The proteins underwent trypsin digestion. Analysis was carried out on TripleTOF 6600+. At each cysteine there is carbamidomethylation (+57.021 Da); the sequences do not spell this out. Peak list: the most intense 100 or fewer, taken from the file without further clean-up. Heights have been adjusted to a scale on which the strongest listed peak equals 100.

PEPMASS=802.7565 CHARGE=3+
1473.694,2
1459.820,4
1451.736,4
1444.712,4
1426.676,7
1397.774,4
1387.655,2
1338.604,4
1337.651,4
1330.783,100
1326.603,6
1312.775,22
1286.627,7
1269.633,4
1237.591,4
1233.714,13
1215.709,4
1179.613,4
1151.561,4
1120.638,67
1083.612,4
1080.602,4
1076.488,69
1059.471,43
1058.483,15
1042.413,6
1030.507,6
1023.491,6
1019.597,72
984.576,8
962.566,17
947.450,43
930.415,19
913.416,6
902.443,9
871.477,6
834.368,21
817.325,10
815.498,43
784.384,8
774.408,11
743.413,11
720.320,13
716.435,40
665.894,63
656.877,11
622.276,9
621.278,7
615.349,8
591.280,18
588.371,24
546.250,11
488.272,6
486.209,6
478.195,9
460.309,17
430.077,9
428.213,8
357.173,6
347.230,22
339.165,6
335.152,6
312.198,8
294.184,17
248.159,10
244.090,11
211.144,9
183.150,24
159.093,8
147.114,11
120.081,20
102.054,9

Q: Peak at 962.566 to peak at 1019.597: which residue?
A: The gap equals 57.031 and corresponds to glycine (G), which has a residue mass of 57.021.

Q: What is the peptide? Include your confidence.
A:
1) YAENIENLEPLTGFVQQIVTK | near certain

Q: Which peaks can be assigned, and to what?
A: imm(E) at 102.054, imm(F) at 120.081, y1 at 147.114, int. PL-CO at 183.150, int. PL at 211.144, y2 at 248.159, y3 at 347.230, int. AENI at 428.213, y4 at 460.309, b4 at 478.195, y5 at 588.371, b5 at 591.280, int. PLTGFV at 615.349, y12-H2O²⁺ at 656.877, y12²⁺ at 665.894, y6 at 716.435, b6 at 720.320, y7 at 815.498, b7-NH3 at 817.325, b7 at 834.368, b8-NH3 at 930.415, b8 at 947.450, y8 at 962.566, y9 at 1019.597, b9-H2O at 1058.483, b9-NH3 at 1059.471, b9 at 1076.488, y10 at 1120.638, y11-H2O at 1215.709, y11 at 1233.714, b11 at 1286.627, y12-H2O at 1312.775, y12 at 1330.783, b12 at 1387.655, b13-H2O at 1426.676, b13 at 1444.712, y13 at 1459.820

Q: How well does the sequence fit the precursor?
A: The computed m/z is 802.7566; the error is therefore -0.1 ppm.

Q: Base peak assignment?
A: m/z 1330.783 represents y12, namely the last 12 residues (PLTGFVQQIVTK), charge 1+.

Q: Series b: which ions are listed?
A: b4, b5, b6, b7, b8, b9, b11, b12 and b13.

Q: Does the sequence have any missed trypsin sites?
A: None.